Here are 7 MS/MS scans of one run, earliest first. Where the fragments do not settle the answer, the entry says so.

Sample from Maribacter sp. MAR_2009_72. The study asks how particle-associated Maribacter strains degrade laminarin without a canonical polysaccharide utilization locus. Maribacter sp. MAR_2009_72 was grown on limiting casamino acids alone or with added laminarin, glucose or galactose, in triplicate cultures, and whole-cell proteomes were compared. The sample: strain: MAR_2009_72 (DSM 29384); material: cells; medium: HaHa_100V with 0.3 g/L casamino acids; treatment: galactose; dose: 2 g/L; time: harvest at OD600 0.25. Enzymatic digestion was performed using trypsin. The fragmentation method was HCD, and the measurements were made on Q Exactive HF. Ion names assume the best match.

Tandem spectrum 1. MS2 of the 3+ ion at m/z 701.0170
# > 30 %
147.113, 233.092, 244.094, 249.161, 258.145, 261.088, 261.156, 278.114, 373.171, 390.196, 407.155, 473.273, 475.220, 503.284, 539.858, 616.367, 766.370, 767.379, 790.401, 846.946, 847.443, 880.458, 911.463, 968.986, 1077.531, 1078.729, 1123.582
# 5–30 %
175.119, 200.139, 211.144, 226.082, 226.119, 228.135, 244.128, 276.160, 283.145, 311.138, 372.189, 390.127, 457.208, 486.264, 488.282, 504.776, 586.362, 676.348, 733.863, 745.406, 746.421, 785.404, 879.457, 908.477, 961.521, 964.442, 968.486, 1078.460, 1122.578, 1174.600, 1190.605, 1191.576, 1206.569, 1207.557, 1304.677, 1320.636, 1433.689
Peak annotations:
m/z 147.113: y1+
m/z 276.160: y2+
m/z 390.196: y3+
m/z 503.284: y4+
m/z 616.367: y5+
m/z 745.406: y6+
m/z 908.477: y7+
m/z 676.348: y11++
m/z 733.863: y12++
m/z 790.401: y13++
m/z 846.946: y14++
m/z 911.463: y15++
m/z 968.486: y16++
m/z 278.114: b2+
m/z 407.155: b3+
m/z 1191.576: b10+
m/z 258.145: y2-H2O+
m/z 372.189: y3-H2O+
m/z 373.171: y3-NH3+
m/z 486.264: y4-NH3+
m/z 261.088: b2-NH3+
m/z 390.127: b3-NH3+
m/z 200.139: internal LN-CO
m/z 226.082: internal NE-H2O
m/z 228.135: internal LN
m/z 244.094: internal NE
m/z 847.443: y14++ 13C
m/z 968.986: y16++ 13C
Match: YNEIIDRESAYEILNEK isolated at M+2 (confident, 99%)
Calculated monoisotopic mass: 2098.0219 Da

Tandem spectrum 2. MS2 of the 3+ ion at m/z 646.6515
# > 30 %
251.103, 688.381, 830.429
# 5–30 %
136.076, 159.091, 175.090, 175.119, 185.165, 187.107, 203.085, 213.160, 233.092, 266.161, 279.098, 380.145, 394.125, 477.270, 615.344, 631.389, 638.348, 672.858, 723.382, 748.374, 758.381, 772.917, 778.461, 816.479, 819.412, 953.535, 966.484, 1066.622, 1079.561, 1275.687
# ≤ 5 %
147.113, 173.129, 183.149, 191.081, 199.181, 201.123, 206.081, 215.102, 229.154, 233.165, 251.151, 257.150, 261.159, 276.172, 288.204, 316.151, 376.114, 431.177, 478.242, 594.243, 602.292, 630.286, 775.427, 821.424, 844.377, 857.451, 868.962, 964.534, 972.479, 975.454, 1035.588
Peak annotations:
m/z 175.119: y1+
m/z 478.242: y4+
m/z 688.381: y6+
m/z 816.479: y7+
m/z 953.535: y8+
m/z 477.270: y8++
m/z 1066.622: y9+
m/z 615.344: y10++
m/z 672.858: y11++
m/z 723.382: y12++
m/z 772.917: y13++
m/z 830.429: y14++
m/z 279.098: b2+
m/z 394.125: b3+
m/z 594.243: b5+
m/z 821.424: y14-H2O++
m/z 376.114: b3-H2O+
m/z 251.103: a2+
m/z 173.129: internal VT-CO
m/z 175.090: internal MA-CO
m/z 187.107: internal DV-CO
m/z 201.123: internal VT
m/z 203.085: internal MA
m/z 215.102: internal DV
m/z 251.151: internal LH
m/z 266.161: internal HK
m/z 316.151: internal DVT
m/z 380.145: internal TDY
m/z 431.177: internal DVTD
m/z 136.076: immonium Y
Match: DYDVTDYLHKPITMAR (confident, 99%)
Calculated monoisotopic mass: 1936.9353 Da

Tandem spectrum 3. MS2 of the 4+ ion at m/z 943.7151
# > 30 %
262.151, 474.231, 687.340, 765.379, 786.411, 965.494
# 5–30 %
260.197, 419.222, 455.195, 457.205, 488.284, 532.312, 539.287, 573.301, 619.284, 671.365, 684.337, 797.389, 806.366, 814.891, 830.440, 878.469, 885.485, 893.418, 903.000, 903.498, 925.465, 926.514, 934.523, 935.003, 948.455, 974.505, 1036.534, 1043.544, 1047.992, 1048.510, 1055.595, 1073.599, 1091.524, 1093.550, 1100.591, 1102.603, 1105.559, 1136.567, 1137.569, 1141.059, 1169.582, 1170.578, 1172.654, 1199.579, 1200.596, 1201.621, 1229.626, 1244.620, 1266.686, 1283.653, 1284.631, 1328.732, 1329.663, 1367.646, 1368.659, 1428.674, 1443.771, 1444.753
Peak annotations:
m/z 260.197: y2+
m/z 974.505: y9+
m/z 1102.603: y10+
m/z 1047.992: y18++
m/z 1091.524: y19++
m/z 1141.059: y20++
m/z 1200.596: y32+++
m/z 1043.544: b10+
m/z 786.411: b15-H2O++
Match: NGTTLKEEAVNLGYVSAEDYDNWVKPENMVGSLK isolated at M+1 (possible, 55%)

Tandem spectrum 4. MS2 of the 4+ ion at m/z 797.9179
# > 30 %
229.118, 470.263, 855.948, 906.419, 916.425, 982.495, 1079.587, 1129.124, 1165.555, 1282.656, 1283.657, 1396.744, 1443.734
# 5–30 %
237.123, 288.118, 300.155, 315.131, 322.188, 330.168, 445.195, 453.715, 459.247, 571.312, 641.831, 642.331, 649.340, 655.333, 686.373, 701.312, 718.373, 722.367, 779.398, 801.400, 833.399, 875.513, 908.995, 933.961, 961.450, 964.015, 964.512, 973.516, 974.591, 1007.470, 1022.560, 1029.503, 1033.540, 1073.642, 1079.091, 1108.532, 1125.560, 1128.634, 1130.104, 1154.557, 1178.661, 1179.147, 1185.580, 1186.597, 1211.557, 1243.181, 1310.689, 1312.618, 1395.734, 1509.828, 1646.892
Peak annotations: nothing assigned
Match: not identified

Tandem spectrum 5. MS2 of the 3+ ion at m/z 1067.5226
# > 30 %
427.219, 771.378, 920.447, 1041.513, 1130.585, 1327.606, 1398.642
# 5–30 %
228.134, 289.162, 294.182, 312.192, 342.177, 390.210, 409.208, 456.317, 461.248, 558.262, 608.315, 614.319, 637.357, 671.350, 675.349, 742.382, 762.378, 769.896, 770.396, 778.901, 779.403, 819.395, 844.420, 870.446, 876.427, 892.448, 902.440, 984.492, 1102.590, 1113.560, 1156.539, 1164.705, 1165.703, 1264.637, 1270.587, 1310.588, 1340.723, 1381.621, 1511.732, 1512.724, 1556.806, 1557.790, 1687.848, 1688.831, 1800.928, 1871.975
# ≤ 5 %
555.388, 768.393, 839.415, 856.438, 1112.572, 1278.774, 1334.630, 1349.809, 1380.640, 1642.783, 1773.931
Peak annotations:
m/z 289.162: y3+
m/z 390.210: y4+
m/z 461.248: y5+
m/z 608.315: y6+
m/z 771.378: y7+
m/z 870.446: y8+
m/z 984.492: y9+
m/z 1041.513: y10+
m/z 1156.539: y11+
m/z 1270.587: y12+
m/z 1327.606: y13+
m/z 1398.642: y14+
m/z 1511.732: y15+
m/z 1642.783: y16+
m/z 675.349: b5+
m/z 762.378: b6+
m/z 819.395: b7+
m/z 920.447: b8+
m/z 1130.585: b10+
m/z 614.319: b11++
m/z 1340.723: b12+
m/z 1556.806: b14+
m/z 778.901: b14++
m/z 1687.848: b15+
m/z 844.420: b15++
m/z 1800.928: b16+
m/z 1871.975: b17+
m/z 1512.724: b29++
m/z 427.219: y8-NH3++
m/z 1310.588: y13-NH3+
m/z 1380.640: y14-H2O+
m/z 1381.621: y14-NH3+
m/z 902.440: b8-H2O+
m/z 1112.572: b10-H2O+
m/z 1113.560: b10-NH3+
m/z 769.896: b14-H2O++
m/z 770.396: b14-NH3++
m/z 892.448: b16-NH3++
m/z 1102.590: a10+
m/z 294.182: internal TPL-H2O
m/z 312.192: internal TPL
m/z 558.262: internal PLTDM
m/z 637.357: internal PLPLTD
m/z 779.403: b14++ 13C
Match: REEFLSGTPLPLTDMIAGNDGNVYFATGGR isolated at M+2 (confident, 99%)
Calculated monoisotopic mass: 3197.5452 Da

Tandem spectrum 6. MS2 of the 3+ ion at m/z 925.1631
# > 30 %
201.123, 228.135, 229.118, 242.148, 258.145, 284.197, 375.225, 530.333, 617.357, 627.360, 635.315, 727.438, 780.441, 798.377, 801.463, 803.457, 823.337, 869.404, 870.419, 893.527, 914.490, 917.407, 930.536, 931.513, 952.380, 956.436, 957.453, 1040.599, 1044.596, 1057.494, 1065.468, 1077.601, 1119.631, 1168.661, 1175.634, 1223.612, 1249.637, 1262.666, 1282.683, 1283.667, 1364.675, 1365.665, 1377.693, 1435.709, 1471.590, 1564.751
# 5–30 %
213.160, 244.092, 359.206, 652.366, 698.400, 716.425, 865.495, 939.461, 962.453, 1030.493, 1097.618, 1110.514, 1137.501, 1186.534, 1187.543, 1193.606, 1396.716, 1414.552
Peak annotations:
m/z 375.225: y3+
m/z 617.357: y5+
m/z 716.425: y6+
m/z 803.457: y7+
m/z 931.513: y8+
m/z 1044.596: y9+
m/z 1175.634: y10+
m/z 1262.666: y11+
m/z 1377.693: y12+
m/z 652.366: b6+
m/z 780.441: b7+
m/z 893.527: b8+
m/z 1040.599: b9+
m/z 1097.618: b10+
m/z 1168.661: b11+
m/z 1282.683: b12+
m/z 698.400: b13++
m/z 258.145: y2-H2O+
m/z 914.490: y8-NH3+
Match: ERPVGIQIFGANLDSMLQSVEIVEK isolated at M+1 (confident, 98%)
Calculated monoisotopic mass: 2771.4528 Da

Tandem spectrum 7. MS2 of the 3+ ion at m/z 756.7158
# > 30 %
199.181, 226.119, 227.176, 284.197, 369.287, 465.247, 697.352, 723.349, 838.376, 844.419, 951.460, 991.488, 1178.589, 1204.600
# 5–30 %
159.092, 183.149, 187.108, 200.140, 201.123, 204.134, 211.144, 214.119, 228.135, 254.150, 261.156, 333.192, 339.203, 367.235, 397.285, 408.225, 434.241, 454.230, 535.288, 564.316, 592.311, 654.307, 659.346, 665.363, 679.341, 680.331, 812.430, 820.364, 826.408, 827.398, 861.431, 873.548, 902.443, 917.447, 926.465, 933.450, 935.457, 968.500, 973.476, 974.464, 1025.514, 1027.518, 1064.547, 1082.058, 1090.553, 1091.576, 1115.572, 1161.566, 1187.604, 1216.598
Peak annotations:
m/z 333.192: y2+
m/z 434.241: y3+
m/z 535.288: y4+
m/z 592.311: y5+
m/z 723.349: y6+
m/z 838.376: y7+
m/z 951.460: y8+
m/z 1064.547: y9+
m/z 1178.589: y10+
m/z 254.150: b3+
m/z 367.235: b4+
m/z 697.352: b7+
m/z 844.419: b8+
m/z 991.488: b9+
m/z 1090.553: b10+
m/z 1204.600: b11+
m/z 820.364: y7-H2O+
m/z 933.450: y8-H2O+
m/z 1161.566: y10-NH3+
m/z 564.316: b6-H2O+
m/z 679.341: b7-H2O+
m/z 680.331: b7-NH3+
m/z 826.408: b8-H2O+
m/z 827.398: b8-NH3+
m/z 973.476: b9-H2O+
m/z 974.464: b9-NH3+
m/z 199.181: internal LL-CO
m/z 200.140: internal NL-CO
m/z 214.119: internal VN
m/z 227.176: internal LL
m/z 228.135: internal NL
m/z 159.092: immonium W
Match: PGVLTNDFFVNLLDMGTTWK (confident, 99%)
Calculated monoisotopic mass: 2267.1296 Da